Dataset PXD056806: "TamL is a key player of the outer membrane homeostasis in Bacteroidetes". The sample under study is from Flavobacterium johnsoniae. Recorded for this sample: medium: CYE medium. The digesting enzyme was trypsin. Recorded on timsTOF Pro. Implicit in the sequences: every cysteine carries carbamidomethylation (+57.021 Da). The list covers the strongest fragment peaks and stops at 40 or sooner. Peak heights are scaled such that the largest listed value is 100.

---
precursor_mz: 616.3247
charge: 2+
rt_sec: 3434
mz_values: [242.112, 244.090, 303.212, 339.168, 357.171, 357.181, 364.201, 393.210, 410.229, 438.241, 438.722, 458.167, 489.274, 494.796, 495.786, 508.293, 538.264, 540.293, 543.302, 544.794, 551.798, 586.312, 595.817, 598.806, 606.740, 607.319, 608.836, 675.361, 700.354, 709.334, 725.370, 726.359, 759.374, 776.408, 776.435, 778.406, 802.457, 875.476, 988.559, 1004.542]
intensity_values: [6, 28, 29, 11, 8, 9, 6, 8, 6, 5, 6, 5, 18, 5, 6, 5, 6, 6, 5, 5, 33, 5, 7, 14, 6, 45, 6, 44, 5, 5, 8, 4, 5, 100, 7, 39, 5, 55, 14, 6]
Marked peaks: y2 303.212 | y4 489.274 | y5 675.361 | y6 776.408 | y7 875.476 | y7²⁺ 438.241 | y8 988.559 | y9²⁺ 551.798 | b2 244.090 | b3 357.181 | y6-NH3 759.374 | b3-H2O 339.168 | b6-H2O 725.370 | b6-NH3 726.359 | precursor-H2O²⁺ 607.319
Proposed peptide: ENLVTWADKR 99%
Molecular formula: C54H86N16O17 | Calculated mass: 1230.6357 Da | Precursor mass error: -0.7 ppm | Explained intensity: 69% | Cleavages seen: 7 of 9 | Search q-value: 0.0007 | Observed mass: 1230.635 Da | Residues the ladder does not order: A7-D8, K9-R10